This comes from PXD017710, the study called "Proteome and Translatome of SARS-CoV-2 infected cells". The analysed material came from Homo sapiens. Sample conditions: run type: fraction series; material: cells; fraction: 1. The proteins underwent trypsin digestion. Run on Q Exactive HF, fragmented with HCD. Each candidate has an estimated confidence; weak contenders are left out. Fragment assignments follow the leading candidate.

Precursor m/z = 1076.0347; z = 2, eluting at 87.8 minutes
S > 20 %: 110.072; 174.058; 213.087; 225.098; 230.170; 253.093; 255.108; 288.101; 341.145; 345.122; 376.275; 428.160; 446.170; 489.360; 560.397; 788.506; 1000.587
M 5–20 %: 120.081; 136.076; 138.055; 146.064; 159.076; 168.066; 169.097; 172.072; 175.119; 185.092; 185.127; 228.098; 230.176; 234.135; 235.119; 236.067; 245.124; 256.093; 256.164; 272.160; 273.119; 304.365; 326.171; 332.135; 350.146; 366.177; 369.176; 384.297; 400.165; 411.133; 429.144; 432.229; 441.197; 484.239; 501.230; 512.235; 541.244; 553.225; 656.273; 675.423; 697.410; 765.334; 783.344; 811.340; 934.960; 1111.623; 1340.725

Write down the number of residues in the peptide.
Number of residues: 17.

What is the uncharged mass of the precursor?
(m/z − 1.00728) × 2 = 2150.055 Da.

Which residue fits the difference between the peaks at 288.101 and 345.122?
The observed gap, 57.021, agrees with the residue mass of glycine (G), 57.021.

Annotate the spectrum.
y1+ +K(tmt) at 376.275, y2+ +I at 489.360, y3+ +A at 560.397, y4+ +D at 675.423, y5+ +L at 788.506, y7+ +PD at 1000.587, y10+ +PDQ at 1340.725, b1+ +(ac)-M at 174.058, b2+ +N at 288.101, b3+ +G at 345.122, b4+ +T at 446.170, b7+ +LDH at 811.340, y8-NH3+ at 1111.623, b4-H2O+ at 428.160, b4-NH3+ at 429.144, b5-H2O+ at 541.244, b6-H2O+ at 656.273, a1+ at 146.064, a7+ at 783.344, internal GT at 159.076, internal NG at 172.072, internal PD-CO at 185.092, internal AI at 185.127, internal PD at 213.087, internal DH-CO at 225.098, internal HP at 235.119, internal DH at 253.093, internal NGT-H2O at 255.108, internal GTL at 272.160, internal NGT at 273.119, internal PDL at 326.171, internal PDQ at 341.145, internal DHP at 350.146, internal LDH at 366.177, internal PDLD at 441.197, internal PDLDA at 512.235, internal PDQPD at 553.225, Imm-H at 110.072, tag ion at 230.170

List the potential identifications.
(ac)-MNGTLDHPDQPDLDAIK(tmt)
P(correct): 99%

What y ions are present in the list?
y1, y2, y3, y4, y5, y7 and y10.

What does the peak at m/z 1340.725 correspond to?
m/z 1340.725 corresponds to y10+, i.e. the last 10 residues (PDQPDLDAIK), charge 1+.

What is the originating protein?
CUGBP Elav-like family member 1 (CELF1, Q92879), residues 1 to 17.